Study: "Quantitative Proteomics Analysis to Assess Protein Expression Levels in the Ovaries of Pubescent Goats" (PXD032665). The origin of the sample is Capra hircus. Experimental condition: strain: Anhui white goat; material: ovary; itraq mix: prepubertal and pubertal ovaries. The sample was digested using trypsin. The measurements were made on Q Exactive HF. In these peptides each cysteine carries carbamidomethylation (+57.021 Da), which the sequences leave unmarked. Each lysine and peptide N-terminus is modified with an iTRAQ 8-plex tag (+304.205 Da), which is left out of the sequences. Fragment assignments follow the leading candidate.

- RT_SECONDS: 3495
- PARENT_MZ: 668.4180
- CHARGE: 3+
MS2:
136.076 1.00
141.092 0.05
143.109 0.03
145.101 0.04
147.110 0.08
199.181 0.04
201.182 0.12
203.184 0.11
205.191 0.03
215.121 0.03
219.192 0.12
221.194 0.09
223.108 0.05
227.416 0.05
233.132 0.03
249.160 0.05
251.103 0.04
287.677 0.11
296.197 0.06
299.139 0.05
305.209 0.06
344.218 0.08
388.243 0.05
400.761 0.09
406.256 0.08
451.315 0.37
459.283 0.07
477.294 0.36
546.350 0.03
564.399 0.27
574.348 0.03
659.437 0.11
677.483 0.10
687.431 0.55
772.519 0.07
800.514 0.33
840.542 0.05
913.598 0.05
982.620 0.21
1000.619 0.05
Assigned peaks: y1+ +K at 451.315, y2+ +I at 564.399, y3+ +L at 677.483, y4+ +Y at 840.542, b1+ +T at 406.256, b2+ +A at 477.294, b3+ +P at 574.348, b4+ +L at 687.431, b5+ +L at 800.514, b6+ +L at 913.598, b7+ +S at 1000.619, b2-H2O+ at 459.283, b7-H2O+ at 982.620, a3+ at 546.350, a4+ at 659.437, a5+ at 772.519, int. SY-CO at 223.108, int. SY at 251.103, immonium Y at 136.076, cleaved tag at 305.209
Call: TAPLLLSYYLIK
Est. probability: 0.99
Mods: only the fixed ones | Chemical formula: C83[13C]14H159N19[15N]2O23 | Monoisotopic mass: 2002.2328 Da | Error: -0.3 ppm | Explained intensity: 74% | Bonds covered: 11 of 11 | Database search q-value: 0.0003 | Precursor neutral mass: 2002.232 Da | Residues whose order the peaks leave open: none